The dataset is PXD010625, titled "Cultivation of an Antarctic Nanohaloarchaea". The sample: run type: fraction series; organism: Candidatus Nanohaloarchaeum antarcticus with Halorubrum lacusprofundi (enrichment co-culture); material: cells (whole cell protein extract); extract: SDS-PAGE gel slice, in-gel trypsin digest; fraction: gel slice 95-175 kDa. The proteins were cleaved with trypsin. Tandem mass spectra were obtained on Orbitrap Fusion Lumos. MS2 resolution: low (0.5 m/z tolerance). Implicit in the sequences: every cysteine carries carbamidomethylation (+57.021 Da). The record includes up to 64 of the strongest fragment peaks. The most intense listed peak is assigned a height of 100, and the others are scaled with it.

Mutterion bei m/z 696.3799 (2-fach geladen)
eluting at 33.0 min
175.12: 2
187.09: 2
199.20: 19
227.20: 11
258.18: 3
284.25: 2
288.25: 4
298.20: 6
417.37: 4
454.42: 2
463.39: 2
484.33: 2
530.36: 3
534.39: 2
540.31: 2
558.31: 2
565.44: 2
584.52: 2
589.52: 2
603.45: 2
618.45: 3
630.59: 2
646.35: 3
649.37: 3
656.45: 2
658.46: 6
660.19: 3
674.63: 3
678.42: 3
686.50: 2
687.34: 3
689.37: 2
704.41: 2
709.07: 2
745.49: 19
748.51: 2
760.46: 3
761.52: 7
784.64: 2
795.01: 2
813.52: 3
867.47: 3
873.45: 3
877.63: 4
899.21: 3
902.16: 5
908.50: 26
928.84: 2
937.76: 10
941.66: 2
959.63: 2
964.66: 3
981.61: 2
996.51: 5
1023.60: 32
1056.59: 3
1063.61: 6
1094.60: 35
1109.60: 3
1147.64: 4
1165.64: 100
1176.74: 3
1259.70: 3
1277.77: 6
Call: LIAADYSQIELR (near certain, 99%)
Chemical formula: C62H102N16O20 | Precursor mass error: -0.3 ppm | Share of listed intensity explained: 66% | Backbone bonds with an ion: 10 of 11 | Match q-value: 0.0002
Peak identities: 1165.64 is y10 | 1094.60 is y9 | 1023.60 is y8 | 908.50 is y7 | 745.49 is y6 | 199.20 is a2 | 227.20 is b2 | 658.46 is y5 | 298.20 is b3 | 1147.64 is y10-H2O | 288.25 is y2 | 417.37 is y3 | 530.36 is y4 | 175.12 is y1 | 484.33 is b5